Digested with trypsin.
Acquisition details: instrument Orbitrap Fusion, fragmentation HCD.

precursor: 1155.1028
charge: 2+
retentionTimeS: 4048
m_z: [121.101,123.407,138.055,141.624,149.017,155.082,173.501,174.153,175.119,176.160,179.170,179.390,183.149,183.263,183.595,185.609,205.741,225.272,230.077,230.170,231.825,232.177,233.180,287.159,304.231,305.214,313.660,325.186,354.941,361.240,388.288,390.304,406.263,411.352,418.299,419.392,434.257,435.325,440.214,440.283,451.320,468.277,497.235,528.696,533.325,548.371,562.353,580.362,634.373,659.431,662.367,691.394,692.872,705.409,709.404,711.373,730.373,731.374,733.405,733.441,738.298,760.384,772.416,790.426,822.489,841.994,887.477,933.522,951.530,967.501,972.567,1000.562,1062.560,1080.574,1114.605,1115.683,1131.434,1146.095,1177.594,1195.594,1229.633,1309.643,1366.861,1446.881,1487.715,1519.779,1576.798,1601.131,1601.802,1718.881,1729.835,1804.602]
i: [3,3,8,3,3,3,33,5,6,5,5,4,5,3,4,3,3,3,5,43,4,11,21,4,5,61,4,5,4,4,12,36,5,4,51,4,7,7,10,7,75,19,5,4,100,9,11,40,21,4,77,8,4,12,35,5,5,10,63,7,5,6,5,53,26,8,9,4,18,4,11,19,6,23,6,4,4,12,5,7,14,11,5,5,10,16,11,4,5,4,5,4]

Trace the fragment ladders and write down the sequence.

Precursor at m/z 1155.1028 and 2+, hence neutral mass 2308.191 Da.

Reading from the C-terminal end, the y series starts at water plus a proton (19.018):
y1 451.320: +432.302 = K(+304.21)
y2 580.362: +129.042 = E
y3 709.404: +129.042 = E
y4 822.489: +113.085 = L/I
y5 951.530: +129.041 = E
y6 1080.574: +129.044 = E
y7 1195.594: +115.020 = D
y8 1309.643: +114.049 = N
y10 1519.779: +210.136 = maybe L/I + P; order not shown
y11 1576.798: +57.019 = G
From the final y ion to the whole peptide (MH+): 732.40 = a gap, left open

Reading from the N-terminal end, the b series starts at a proton (1.007):
b1 418.299: +417.292 = L/I with the terminal +304.21
b2 533.325: +115.026 = D
b3 662.367: +129.042 = E
b4 733.405: +71.038 = A
b5 790.426: +57.021 = G
b6 887.477: +97.051 = P
b7 1000.562: +113.085 = L/I
b8 1114.605: +114.043 = N
b9 1229.633: +115.028 = D
b11 1487.715: +258.082 = perhaps E + E
b13 1729.835: +242.120 = maybe E + L/I, or N + Q; order not shown
From: last b ion; to: whole peptide (MH+ - H2O); difference: 561.35 = maybe E + K(+304.21); order not shown

Sequence matched: (tmtpro)-IDEAGPLNDEELEEK(tmtpro) (theoretical mass 2308.193 Da). The mass differences alone cannot distinguish L from I.

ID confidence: 99%
Fragment matches: 533.325 b2; 662.367 b3; 451.320 y1; 733.405 b4; 305.214 whole tag; 790.426 b5; 418.299 b1; 580.362 y2; 390.304 a1; 709.404 y3; 822.489 y4; 1080.574 y6; 634.373 a3; 1000.562 b7; 951.530 y5; 1519.779 y10; 1229.633 b9; 705.409 a4; 1146.095 prec-H2O++; 972.567 a7; 1309.643 y8; 1576.798 y11; 562.353 y2-H2O; 1487.715 b11; 440.214 internal PLND; 887.477 b6; 691.394 y3-H2O; 1195.594 y7; 1114.605 b8; 1062.560 y6-H2O; 1729.835 b13; 772.416 b5-H2O; 230.077 internal ND; 325.186 internal PLN; 1177.594 y7-H2O; 933.522 y5-H2O; 155.082 internal GP